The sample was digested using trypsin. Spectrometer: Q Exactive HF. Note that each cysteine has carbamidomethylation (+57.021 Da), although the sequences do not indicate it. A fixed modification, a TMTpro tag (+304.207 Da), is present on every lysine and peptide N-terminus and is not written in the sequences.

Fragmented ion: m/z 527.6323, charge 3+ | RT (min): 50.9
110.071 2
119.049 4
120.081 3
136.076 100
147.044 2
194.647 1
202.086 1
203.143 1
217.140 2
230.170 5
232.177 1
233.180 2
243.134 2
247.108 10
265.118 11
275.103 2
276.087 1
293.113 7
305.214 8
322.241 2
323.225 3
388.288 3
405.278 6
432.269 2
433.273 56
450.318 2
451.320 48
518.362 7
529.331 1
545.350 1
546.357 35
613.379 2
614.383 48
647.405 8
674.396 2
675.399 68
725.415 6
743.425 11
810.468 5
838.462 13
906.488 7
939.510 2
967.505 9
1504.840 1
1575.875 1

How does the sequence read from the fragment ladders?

Neutral mass 1579.875 Da (precursor m/z 527.6323, 3+).

y-ion series, C-terminus onward, starting at 19.018 (water plus a proton):
y1 451.320: +432.302 = K(+304.21)
y2 614.383: +163.063 = Y
y3 743.425: +129.042 = E
y4 906.488: +163.063 = Y
The gap from the last y ion to the whole peptide (MH+) is 674.39, which corresponds to a gap, left open

b ladder (N-terminus first), start = proton (1.007):
b1 433.273: +432.266 = Q with the terminal +304.21
b2 546.357: +113.084 = L/I
b3 675.399: +129.042 = E
b4 838.462: +163.063 = Y
b5 967.505: +129.043 = E
Interval from the last b ion to the full peptide (MH+ less H2O): 595.37 = a gap that may be K(+304.21) + Y (this step gives no order)

With a calculated mass of 1579.874 Da, QIEYEYK is the matched peptide. The ladders do not distinguish L from I.

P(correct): 99%
Peak assignments: 136.076: Y immonium, 243.134: internal IE, 265.118: internal EY-CO, 275.103: internal EY-H2O, 293.113: internal EY, 305.214: intact tag, 405.278: a1, 433.273: b1, 451.320: y1, 518.362: a2, 529.331: b2-NH3, 546.357: b2, 614.383: y2, 647.405: a3, 675.399: b3, 725.415: y3-H2O, 743.425: y3, 810.468: a4, 838.462: b4, 906.488: y4, 939.510: a5, 967.505: b5